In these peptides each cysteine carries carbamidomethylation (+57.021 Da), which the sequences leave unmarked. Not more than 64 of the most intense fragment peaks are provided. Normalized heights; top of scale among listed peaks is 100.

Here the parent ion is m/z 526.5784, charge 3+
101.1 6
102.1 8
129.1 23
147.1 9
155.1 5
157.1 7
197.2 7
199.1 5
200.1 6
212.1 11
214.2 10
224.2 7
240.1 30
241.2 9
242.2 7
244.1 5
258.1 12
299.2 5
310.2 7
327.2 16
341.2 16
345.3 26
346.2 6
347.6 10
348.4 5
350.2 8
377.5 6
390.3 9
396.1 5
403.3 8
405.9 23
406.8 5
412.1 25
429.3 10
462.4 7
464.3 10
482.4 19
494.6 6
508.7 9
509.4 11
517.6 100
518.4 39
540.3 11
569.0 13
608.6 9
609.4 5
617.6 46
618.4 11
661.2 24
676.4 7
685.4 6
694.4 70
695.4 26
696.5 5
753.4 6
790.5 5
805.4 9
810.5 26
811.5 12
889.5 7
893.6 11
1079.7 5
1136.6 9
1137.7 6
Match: EQSPGGEAQPDHPTK
Assignment confidence: high
Could also be: none close
PTMs: none
Chemical formula: C65H100N20O26
Calculated mass: 1576.7118 Da
Precursor error: +1.0 ppm
Cleavages seen: 9 of 14
Source protein: Micronemal protein 1 (MIC1, O00834)
Location: 288-302
Protein's organism: Toxoplasma gondii
Neutral mass: 1576.713 Da
Identified fragments:
694.4	y6+
617.6	y12++ or b12++
240.1	b2-H2O+
695.4	y6+ iso1
345.3	y3+
412.1	y7++ or y12+++
661.2	y13++
129.1	y1-H2O+
482.4	y4+
327.2	b3-H2O+ or y3-H2O+
569.0	y11++
258.1	b2+
893.6	y8+
464.3	y4-H2O+
147.1	y1+
608.6	y12-H2O++ or b12-H2O++
805.4	y7-NH3+
1136.6	y11+
102.1	a1+
676.4	y6-H2O+
685.4	b7+
1137.7	y11+ iso1
299.2	y5++
1079.7	y10+

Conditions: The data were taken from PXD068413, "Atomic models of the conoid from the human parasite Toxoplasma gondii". The biological material was derived from Toxoplasma gondii. Enzyme: trypsin. Instrument: Orbitrap Eclipse. Fragment masses are of low resolution, good to about 0.5 m/z.